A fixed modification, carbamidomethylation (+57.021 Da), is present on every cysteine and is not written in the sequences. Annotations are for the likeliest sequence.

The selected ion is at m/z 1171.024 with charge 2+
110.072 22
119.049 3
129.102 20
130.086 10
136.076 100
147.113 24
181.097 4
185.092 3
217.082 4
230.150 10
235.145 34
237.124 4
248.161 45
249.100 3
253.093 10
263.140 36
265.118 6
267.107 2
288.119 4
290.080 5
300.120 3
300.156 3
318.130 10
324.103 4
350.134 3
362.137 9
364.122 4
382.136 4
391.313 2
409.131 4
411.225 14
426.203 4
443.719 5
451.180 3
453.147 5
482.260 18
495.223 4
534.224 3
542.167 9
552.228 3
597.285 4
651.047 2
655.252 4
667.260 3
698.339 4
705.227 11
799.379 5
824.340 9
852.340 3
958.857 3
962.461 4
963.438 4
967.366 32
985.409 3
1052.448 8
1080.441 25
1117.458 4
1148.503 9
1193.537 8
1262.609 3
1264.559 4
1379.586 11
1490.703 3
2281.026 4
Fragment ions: y(1) = 147.113; y(2) = 248.161; y(3) = 411.225; y(4) = 482.260; y(5) = 597.285; y(6) = 698.339; y(7) = 799.379; y(8) = 962.461; y(10) = 1148.503; b(2) = 263.140; b(3) = 426.203; b(6) = 852.340; b(7) = 967.366; b(8) = 1080.441; b(9) = 1193.537; b(10) = 1264.559; b(11) = 1379.586; y(1)-18 = 129.102; y(1)-17 = 130.086; y(2)-18 = 230.150; a(2) = 235.145; a(6) = 824.340; a(8) = 1052.448; internal TD = 217.082; internal YT-28 = 237.124; internal EH-18 = 249.100; internal HD = 253.093; internal YT = 265.118; internal EH = 267.107; internal TDA = 288.119; internal CE = 290.080; internal TTD-18 = 300.120; internal LAD = 300.156; internal TTD = 318.130; internal YC = 324.103; internal ADY = 350.134; internal EHD = 382.136; internal YCE = 453.147; internal EHDL = 495.223; internal CEHD = 542.167; immonium H = 110.072; immonium Y = 136.076
Match: VYYCEHDLLADYTTDAYTK, probability 99%
Modifications: only the fixed ones
Chemical formula: C105H149N23O36S
Calculated monoisotopic mass: 2340.0256 Da
Backbone bonds with an ion: 15 of 18
Protein match: Electron transfer flavoprotein subunit alpha (HMPREF9195_00090, A0AA87NNY1)
Precursor neutral mass: 2340.033 Da
Order not shown by the fragments: V1-Y2, C4-H6

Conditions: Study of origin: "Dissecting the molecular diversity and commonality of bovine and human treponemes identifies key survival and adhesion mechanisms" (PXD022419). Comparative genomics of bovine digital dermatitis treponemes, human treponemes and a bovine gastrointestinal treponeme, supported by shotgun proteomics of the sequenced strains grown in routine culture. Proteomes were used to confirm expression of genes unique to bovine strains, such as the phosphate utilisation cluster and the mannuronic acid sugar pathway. The sample: material: cell pellet. Proteins were cut into peptides with trypsin. What were the spectra measured on? Q Exactive.